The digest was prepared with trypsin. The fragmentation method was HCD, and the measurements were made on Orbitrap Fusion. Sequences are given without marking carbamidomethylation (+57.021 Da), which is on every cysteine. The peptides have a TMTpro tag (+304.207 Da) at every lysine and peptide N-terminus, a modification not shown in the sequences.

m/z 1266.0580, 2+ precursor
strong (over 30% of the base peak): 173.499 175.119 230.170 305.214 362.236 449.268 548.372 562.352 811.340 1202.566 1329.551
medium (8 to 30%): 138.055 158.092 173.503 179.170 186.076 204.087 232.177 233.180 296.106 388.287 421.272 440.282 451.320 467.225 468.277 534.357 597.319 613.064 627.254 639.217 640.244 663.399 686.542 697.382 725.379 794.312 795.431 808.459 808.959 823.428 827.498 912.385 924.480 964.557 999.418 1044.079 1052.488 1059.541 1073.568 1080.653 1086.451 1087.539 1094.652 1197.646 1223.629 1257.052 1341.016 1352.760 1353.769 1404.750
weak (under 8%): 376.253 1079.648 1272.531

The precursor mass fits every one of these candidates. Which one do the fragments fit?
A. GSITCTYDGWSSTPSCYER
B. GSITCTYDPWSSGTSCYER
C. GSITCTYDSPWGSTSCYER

The answer is A. Count the b and y ions that match: 17 for A, 12 for B and 12 for C.

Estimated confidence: 0.99
Fragment ions: y1-17 158.09, y1 175.12, cleaved tag 305.21, b1 362.24, a2 421.27, b2 449.27, y3 467.23, a3 534.36, b3 562.35, y4 627.25, b4 663.40, y6-17 794.31, a5 795.43, y6 811.34, b5 823.43, y7 912.39, b6 924.48, y8 999.42, a7 1059.54, y9 1086.45, b7 1087.54, b8 1202.57, precursor-18^2 1257.05, y10 1272.53, y11 1329.55